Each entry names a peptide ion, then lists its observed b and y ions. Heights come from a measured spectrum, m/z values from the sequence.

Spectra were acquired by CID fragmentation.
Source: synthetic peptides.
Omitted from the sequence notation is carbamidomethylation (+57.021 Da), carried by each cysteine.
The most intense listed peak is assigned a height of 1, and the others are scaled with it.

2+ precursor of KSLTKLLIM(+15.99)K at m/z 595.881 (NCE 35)
216.134,0.03 [b2]; 294.148,0.17 [y2]; 336.226,0.07 [b6++]; 407.232,0.10 [y3]; 430.266,0.07 [b4];
431.775,0.05 [y7++]; 449.310,0.08 [b8++]; 488.317,0.07 [y8++]; 520.316,0.10 [y4]; 522.828,0.22 [b9++];
531.833,1.00 [y9++]; 558.361,0.17 [b5]; 633.400,0.15 [y5]; 671.445,0.05 [b6]; 761.495,0.13 [y6];
784.529,0.15 [b7]; 862.543,0.13 [y7]; 897.613,0.15 [b8]; 975.627,0.13 [y8]; 1044.649,0.25 [b9];
1062.659,0.25 [y9]

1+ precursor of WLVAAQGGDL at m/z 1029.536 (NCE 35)
399.239,0.03 [b3]; 470.276,0.04 [b4]; 489.230,0.14 [y5]; 541.313,0.09 [b5]; 560.267,0.20 [y6];
631.305,0.22 [y7]; 669.372,0.28 [b6]; 726.393,0.12 [b7]; 730.373,0.22 [y8]; 783.415,0.22 [b8];
843.457,0.05 [y9]; 898.442,1.00 [b9]

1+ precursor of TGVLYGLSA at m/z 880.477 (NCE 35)
258.145,0.01 [b3]; 371.229,0.04 [b4]; 510.256,0.21 [y5]; 534.292,0.27 [b5]; 591.314,0.15 [b6];
623.340,0.16 [y6]; 704.398,1.00 [b7]; 722.408,0.03 [y7]; 791.430,0.46 [b8]

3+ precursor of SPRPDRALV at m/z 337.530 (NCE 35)
118.086,0.06 [y1]; 185.092,0.01 [b2]; 355.191,0.01 [b6++]; 390.709,0.05 [b7++]; 413.748,0.10 [y7++];
438.246,0.09 [b4]; 447.251,1.00 [b8++]; 462.275,0.67 [y8++]

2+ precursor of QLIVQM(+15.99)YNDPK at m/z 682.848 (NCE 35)
242.150,0.12 [b2]; 244.166,0.69 [y2]; 355.234,0.27 [b3]; 359.193,0.12 [y3]; 454.302,0.08 [b4];
456.200,0.15 [y7++]; 473.235,0.15 [y4]; 505.734,0.46 [y8++]; 562.276,0.23 [y9++]; 582.361,0.04 [b5];
636.299,0.35 [y5]; 783.334,0.54 [y6]; 892.460,0.04 [b7]; 911.393,1.00 [y7]; 1006.503,0.08 [b8];
1010.461,0.77 [y8]; 1121.530,0.73 [b9]; 1123.545,0.42 [y9]

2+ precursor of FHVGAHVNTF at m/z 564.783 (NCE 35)
166.086,0.05 [y1]; 256.634,0.08 [b5++]; 267.134,0.13 [y2]; 285.135,1.00 [b2]; 374.698,0.04 [b7++];
381.177,0.17 [y3]; 384.203,0.48 [b3]; 422.719,0.07 [y8++]; 431.720,0.42 [b8++]; 441.224,0.05 [b4];
480.245,0.04 [y4]; 482.243,0.75 [b9++]; 491.249,0.41 [y9++]; 512.262,0.12 [b5]; 617.304,0.09 [y5];
649.320,0.21 [b6]; 688.341,0.03 [y6]; 745.363,0.41 [y7]; 748.389,0.37 [b7]; 844.431,0.86 [y8];
862.432,0.17 [b8]; 963.480,0.04 [b9]; 981.490,0.02 [y9]

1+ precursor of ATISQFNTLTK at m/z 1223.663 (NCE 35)
361.245,0.03 [y3]; 373.208,0.04 [b4]; 462.292,0.33 [y4]; 501.267,0.10 [b5]; 576.335,0.66 [y5];
648.335,0.15 [b6]; 723.404,0.87 [y6]; 762.378,0.10 [b7]; 851.462,0.30 [y7]; 863.426,0.36 [b8];
938.494,1.00 [y8]; 976.510,0.31 [b9]; 1051.578,0.36 [y9]; 1077.557,0.40 [b10]; 1152.626,0.09 [y10]

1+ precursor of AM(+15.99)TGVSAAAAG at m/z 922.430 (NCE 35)
447.220,0.02 [y6]; 476.217,0.02 [b5]; 563.249,0.02 [b6]; 634.286,0.06 [b7]; 704.357,0.05 [y9];
705.324,0.18 [b8]; 776.361,0.46 [b9]; 847.398,1.00 [b10]

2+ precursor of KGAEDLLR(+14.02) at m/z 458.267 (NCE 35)
186.124,0.02 [b2]; 189.135,0.08 [y1]; 257.161,0.01 [b3]; 302.219,0.04 [y2]; 364.203,0.01 [b7++];
386.203,0.02 [b4]; 415.303,0.25 [y3]; 501.230,0.12 [b5]; 530.330,0.15 [y4]; 614.314,0.01 [b6];
659.372,0.10 [y5]; 727.398,0.07 [b7]; 730.409,0.17 [y6]; 787.431,1.00 [y7]

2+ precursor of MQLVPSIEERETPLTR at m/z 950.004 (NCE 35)
373.190,0.92 [b3]; 389.251,0.06 [y3]; 472.259,0.19 [b4]; 486.303,0.36 [y4]; 501.272,0.25 [y8++];
565.794,0.08 [y9++]; 569.312,0.17 [b5]; 587.351,0.92 [y5]; 622.336,0.08 [y10++]; 656.344,0.08 [b6];
714.378,0.75 [y12++]; 716.394,0.44 [y6]; 755.882,0.08 [b13++]; 763.912,0.44 [y13++]; 769.428,0.11 [b7];
812.424,0.11 [b14++]; 820.454,0.56 [y14++]; 862.948,0.11 [b15++]; 872.495,0.56 [y7]; 884.484,0.17 [y15++];
898.470,0.17 [b8]; 1001.537,0.58 [y8]; 1027.513,0.08 [b9]; 1130.580,0.11 [y9]; 1183.614,0.28 [b10];
1243.664,0.08 [y10]; 1312.657,1.00 [b11]; 1330.696,0.14 [y11]; 1413.704,0.36 [b12]; 1427.749,0.69 [y12];
1510.757,0.11 [b13]; 1526.817,0.06 [y13]; 1623.841,0.17 [b14]; 1639.901,0.03 [y14]; 1724.889,0.44 [b15]